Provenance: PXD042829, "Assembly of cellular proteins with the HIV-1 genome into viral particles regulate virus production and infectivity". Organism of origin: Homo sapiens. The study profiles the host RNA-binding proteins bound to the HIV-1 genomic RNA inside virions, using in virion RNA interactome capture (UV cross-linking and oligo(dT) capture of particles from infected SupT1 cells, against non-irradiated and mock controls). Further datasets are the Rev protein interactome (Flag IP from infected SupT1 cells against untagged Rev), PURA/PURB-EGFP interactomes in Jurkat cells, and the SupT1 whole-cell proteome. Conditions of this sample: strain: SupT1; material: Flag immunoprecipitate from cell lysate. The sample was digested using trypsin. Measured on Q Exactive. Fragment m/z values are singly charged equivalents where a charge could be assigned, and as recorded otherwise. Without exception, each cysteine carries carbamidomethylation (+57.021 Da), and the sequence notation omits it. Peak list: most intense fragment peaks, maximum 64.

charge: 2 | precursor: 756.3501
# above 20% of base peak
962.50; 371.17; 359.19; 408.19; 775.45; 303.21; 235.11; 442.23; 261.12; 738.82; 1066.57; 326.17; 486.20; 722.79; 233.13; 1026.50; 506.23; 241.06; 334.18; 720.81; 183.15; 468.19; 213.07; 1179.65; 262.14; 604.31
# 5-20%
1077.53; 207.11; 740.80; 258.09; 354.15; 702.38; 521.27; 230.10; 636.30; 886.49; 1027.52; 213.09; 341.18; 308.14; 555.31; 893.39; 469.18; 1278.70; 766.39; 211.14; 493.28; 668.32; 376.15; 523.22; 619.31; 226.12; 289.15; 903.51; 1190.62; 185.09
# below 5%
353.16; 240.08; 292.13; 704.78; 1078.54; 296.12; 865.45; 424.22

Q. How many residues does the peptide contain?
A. 12 amino acid residues.

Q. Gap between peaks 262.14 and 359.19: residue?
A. The gap is 97.05, which matches proline (P), residue mass 97.05.

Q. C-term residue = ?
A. The residue is lysine (K).

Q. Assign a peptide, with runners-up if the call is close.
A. {"CPLDPYFIM(+15.99)PDK": 0.99}

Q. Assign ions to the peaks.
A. 262.14 = y2+ +DK; 359.19 = y3+ +P; 506.23 = y4+ +M(+15.99); 619.31 = y5+ +I; 766.39 = y6+ +F; 1026.50 = y8+ +PY; 258.09 = b2+ +CP; 371.17 = b3+ +L; 486.20 = b4+ +D; 893.39 = b7+ +PYF; 341.18 = y3-H2O+; 442.23 = y4-CH4SO+; 555.31 = y5-CH4SO+; 702.38 = y6-CH4SO+; 865.45 = y7-CH4SO+; 962.50 = y8-CH4SO+; 1077.53 = y9-CH4SO+; 240.08 = b2-H2O+; 353.16 = b3-H2O+; 468.19 = b4-H2O+; 230.10 = a2+; 326.17 = int. PLD; 376.15 = int. DPY; 408.19 = int. PYF; 424.22 = int. YFI; 521.27 = int. PYFI; 523.22 = int. DPYF; 668.32 = int. PYFIM(+15.99)

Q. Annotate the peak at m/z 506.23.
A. The peak at m/z 506.23 comes from y4+, that is, the last 4 residues (MPDK), charge 1+.

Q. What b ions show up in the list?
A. b2, b3, b4 and b7.

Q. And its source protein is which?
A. DNA replication licensing factor MCM5 (MCM5, P33992), residues 207 to 218.